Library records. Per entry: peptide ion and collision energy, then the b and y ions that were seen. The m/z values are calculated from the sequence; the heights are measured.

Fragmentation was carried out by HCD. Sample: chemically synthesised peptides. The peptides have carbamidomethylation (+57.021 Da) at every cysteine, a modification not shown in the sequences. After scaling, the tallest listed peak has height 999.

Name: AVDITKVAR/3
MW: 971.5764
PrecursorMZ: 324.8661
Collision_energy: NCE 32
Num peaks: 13
171.113 80 b2
175.119 589 y1
237.163 30 y4^2
246.156 180 y2
286.140 30 b3
287.687 100 y5^2
344.229 40 y6^2
345.224 500 y3
401.743 80 y7^2
473.319 430 y4
574.367 999 y5
687.451 100 y6
802.478 120 y7

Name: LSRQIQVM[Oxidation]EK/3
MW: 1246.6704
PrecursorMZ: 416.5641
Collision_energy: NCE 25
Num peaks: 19
147.113 30 y1
201.123 30 b2
243.145 40 b4^2
261.633 10 y4^2
276.155 30 y2
299.687 30 b5^2
357.224 20 b3
363.716 50 b6^2
382.205 10 y6^2
423.191 100 y3
485.283 140 b4
522.259 300 y4
524.284 160 y8^2
551.290 20 b9^2
567.800 999 y9^2
598.367 110 b5
650.318 140 y5
726.426 30 b6
763.402 10 y6

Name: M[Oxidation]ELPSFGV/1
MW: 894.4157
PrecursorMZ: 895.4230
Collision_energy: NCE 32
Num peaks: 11
175.108 40 y2
277.085 430 b2
322.176 250 y3
390.169 719 b3
409.208 70 y4
487.222 10 b4
506.261 999 y5
574.254 20 b5
619.345 120 y6
721.323 20 b6
778.344 20 b7

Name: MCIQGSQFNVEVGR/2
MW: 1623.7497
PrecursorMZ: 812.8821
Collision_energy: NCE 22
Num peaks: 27
175.119 40 y1
232.140 450 y2
292.078 769 b2
331.209 200 y3
405.162 480 b3
460.251 430 y4
533.221 320 b4
559.320 120 y5
590.242 100 b5
610.805 130 y11^2
667.347 390 y12^2
673.363 230 y6
677.275 70 b6
747.362 160 y13^2
805.333 100 b7
820.431 330 y7
948.490 230 y8
952.402 110 b8
1035.522 240 y9
1066.444 50 b9
1092.543 999 y10
1165.513 220 b10
1220.602 699 y11
1294.555 90 b11
1333.686 380 y12
1393.624 160 b12
1493.717 20 y13

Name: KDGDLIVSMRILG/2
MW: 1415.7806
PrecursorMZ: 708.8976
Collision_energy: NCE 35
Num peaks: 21
189.123 50 y2
244.129 200 b2
301.151 70 b3
416.178 320 b4
458.309 70 y4
529.262 200 b5
558.298 150 b10^2
587.337 40 y11^2
589.349 110 y5
614.840 60 b11^2
642.346 150 b6
671.382 60 b12^2
676.381 589 y6
741.414 80 b7
775.449 999 y7
888.534 609 y8
959.487 10 b9
1001.618 440 y9
1116.645 100 y10
1173.666 390 y11
1288.693 410 y12

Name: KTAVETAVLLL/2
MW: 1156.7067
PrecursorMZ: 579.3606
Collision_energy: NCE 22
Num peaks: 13
132.102 100 y1
245.186 380 y2
358.270 70 y3
400.255 60 b4
400.729 130 b8^2
457.271 559 b9^2
513.813 420 b10^2
529.298 30 b5
630.346 10 b6
701.383 50 b7
800.451 380 b8
913.535 999 b9
1026.619 180 b10